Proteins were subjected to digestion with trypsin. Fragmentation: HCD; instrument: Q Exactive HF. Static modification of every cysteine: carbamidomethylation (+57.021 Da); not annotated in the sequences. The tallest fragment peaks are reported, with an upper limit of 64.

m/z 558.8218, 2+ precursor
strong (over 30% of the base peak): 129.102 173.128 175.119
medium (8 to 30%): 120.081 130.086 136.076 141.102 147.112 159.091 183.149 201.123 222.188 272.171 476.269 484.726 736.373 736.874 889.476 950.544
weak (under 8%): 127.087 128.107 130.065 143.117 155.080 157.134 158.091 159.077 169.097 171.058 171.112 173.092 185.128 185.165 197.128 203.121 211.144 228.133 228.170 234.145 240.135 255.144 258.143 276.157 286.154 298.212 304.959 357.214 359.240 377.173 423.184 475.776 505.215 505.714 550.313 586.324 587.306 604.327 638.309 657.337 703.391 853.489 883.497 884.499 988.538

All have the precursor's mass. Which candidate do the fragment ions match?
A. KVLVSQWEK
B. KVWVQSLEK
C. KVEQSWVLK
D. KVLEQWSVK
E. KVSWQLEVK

Candidate B: KVWVQSLEK.

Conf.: firm
Annotated peaks:
mz,ion
129.10,y1-H2O
889.48,y7
147.11,y1
130.09,y1-NH3
476.27,y4
159.09,imm W
703.39,y6
988.54,y8
604.33,y5
258.14,y2-H2O
587.31,y5-NH3
276.16,y2
586.32,y5-H2O
211.14,b2-NH3
228.17,b2
550.31,precursor-NH3^2